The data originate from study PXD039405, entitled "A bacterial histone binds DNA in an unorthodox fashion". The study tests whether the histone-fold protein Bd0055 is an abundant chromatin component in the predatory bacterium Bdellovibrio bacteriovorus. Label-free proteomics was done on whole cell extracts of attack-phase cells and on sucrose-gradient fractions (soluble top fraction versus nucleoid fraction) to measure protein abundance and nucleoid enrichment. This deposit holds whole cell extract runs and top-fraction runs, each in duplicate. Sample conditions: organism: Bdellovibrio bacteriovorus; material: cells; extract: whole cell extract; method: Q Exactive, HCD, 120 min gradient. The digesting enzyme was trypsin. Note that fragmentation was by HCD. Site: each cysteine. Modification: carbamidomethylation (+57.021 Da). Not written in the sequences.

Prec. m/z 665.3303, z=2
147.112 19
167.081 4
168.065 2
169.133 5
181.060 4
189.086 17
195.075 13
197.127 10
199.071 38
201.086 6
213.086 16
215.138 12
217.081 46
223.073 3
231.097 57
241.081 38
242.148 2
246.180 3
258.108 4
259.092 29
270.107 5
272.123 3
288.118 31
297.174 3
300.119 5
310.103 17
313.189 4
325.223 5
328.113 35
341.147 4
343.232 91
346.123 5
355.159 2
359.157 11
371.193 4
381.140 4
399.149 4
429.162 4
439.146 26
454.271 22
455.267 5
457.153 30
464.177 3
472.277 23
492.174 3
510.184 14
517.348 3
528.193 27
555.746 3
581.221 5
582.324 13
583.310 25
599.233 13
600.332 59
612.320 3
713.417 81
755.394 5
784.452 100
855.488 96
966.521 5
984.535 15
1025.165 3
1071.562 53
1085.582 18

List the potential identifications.
- EESEAAIQEPVK - 0.99

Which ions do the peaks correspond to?
147.112 (y1), 169.133 (int PV-CO), 189.086 (int ES-CO), 197.127 (int PV), 199.071 (int ES-H2O), 201.086 (int EA), 217.081 (int ES), 231.097 (a2), 241.081 (b2-H2O), 242.148 (int IQ), 246.180 (y2), 258.108 (int QE), 259.092 (b2), 270.107 (int SEA-H2O), 272.123 (int EAA), 288.118 (int SEA), 325.223 (y3-H2O), 328.113 (b3-H2O), 343.232 (y3), 346.123 (b3), 355.159 (int QEP), 359.157 (int SEAA), 371.193 (int IQE), 457.153 (b4-H2O), 472.277 (y4), 528.193 (b5-H2O), 582.324 (y5-H2O), 583.310 (y5-NH3), 599.233 (b6-H2O), 600.332 (y5), 713.417 (y6), 784.452 (y7), 855.488 (y8), 966.521 (y9-H2O), 984.535 (y9), 1071.562 (y10)

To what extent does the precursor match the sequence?
By calculation the m/z is 665.3303, which means an error of +0.1 ppm.

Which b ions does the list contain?
b2 and b3.